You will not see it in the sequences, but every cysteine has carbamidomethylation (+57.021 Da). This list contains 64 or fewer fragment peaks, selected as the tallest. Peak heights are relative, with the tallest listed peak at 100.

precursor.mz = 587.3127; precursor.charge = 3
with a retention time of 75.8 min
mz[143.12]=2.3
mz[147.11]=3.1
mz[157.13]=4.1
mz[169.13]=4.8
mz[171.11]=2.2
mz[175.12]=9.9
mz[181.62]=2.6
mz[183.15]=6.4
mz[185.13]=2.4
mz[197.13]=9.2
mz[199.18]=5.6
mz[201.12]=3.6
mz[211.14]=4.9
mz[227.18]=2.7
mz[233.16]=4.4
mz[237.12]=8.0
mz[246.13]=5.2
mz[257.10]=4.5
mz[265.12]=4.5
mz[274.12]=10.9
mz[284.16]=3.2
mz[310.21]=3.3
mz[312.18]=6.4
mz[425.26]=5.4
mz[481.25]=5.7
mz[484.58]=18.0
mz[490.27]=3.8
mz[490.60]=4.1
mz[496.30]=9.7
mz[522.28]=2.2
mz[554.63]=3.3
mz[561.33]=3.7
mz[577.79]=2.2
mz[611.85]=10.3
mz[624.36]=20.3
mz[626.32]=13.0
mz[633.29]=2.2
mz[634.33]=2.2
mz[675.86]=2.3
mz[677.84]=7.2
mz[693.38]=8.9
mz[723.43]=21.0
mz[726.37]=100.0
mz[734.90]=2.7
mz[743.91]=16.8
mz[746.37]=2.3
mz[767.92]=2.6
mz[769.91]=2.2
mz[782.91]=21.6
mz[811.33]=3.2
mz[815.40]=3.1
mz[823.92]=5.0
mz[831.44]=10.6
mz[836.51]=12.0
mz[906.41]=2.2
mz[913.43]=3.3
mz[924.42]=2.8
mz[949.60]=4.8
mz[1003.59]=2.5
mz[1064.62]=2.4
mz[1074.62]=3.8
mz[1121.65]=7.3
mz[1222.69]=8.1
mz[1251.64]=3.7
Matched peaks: 175.12 (y1); 312.18 (y2); 425.26 (y3); 496.30 (y4); 624.36 (y5); 723.43 (y6); 836.51 (y7); 949.60 (y8); 1064.62 (y9); 1121.65 (y10); 561.33 (y10²⁺); 1222.69 (y11); 611.85 (y11²⁺); 693.38 (y12²⁺); 743.91 (y13²⁺); 823.92 (y14²⁺); 274.12 (b2); 811.33 (b7); 924.42 (b8); 734.90 (y13-H2O²⁺); 815.40 (y14-NH3²⁺); 906.41 (b8-H2O); 246.13 (a2)
Best match: LCTYTGDLLVQALHR
Assignment confidence: confident
Modifications: only the fixed ones
Elemental formula: C77H126N22O23S
Calculated mass: 1758.9087 Da
Mass error: +4.3 ppm
Explained intensity: 38%
Cleavages seen: 14 of 14
Observed mass: 1758.916 Da
Residues the ladder does not order: none

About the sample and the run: This one is from Cricetulus griseus. Sample details: strain: CHO-K1GS (non-antibody producing); material: cell pellet; medium: CD FortiCHO with 4 mM L-glutamine; treatment: cycloheximide before harvest; dose: 100 µg/ml for 5 min; time: 96 h (exponential phase). The sample was digested using trypsin. Fragmentation by HCD; spectra measured on Orbitrap Eclipse.